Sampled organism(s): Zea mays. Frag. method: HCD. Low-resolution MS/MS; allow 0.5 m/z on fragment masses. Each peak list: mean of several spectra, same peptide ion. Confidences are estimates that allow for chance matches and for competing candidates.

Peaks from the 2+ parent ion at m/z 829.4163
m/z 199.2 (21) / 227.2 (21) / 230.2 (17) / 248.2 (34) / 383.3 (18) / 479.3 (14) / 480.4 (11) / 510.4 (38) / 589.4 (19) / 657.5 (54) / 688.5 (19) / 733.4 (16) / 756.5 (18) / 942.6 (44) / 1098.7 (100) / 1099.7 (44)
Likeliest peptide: M[+15.9949]ANNLGVDAVFVYTK [fairly high, 90%]
Mods: oxidation on M1
Molecular formula: C74H116N18O23S
Theoretical neutral mass: 1656.8181 Da
Matched intensity: 79%
Residues whose order the peaks leave open: M1-L5, G6-V7, D8-A9, V12-Y13, T14-K15
Identified fragments:
  248.2 y2
  510.4 y4
  657.5 y5
  756.5 y6
  942.6 y8
  1098.7 y10
  230.2 y2-H2O
  589.4 a6
  688.5 a7
  1099.7 y10 13C